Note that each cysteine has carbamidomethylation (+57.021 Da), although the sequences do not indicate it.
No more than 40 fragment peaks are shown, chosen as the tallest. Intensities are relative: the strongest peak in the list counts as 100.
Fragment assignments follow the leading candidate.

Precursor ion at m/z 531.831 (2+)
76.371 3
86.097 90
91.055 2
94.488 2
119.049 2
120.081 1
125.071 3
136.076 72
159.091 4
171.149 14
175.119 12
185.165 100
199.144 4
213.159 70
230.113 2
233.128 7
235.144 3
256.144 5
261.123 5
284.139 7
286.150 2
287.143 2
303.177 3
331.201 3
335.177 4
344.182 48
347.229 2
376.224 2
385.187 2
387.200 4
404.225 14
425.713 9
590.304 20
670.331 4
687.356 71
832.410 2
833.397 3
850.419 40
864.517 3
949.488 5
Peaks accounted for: y3+ 347.229; y8+ 864.517; b2+ 199.144; a2+ 171.149; immonium L/I 86.097; immonium F 120.081
Likeliest peptide: VVGLFSIISK
Match probability: 60%
Measured neutral mass: 1061.647 Da

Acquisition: organism=Taeniopygia guttata. The sample: run type: fraction series; extract: RIPA buffer protein extract, SDS-PAGE in-gel tryptic digest. Proteolysis was carried out with trypsin. The peptide ions were fragmented by HCD; the mass spectrometer was Q Exactive.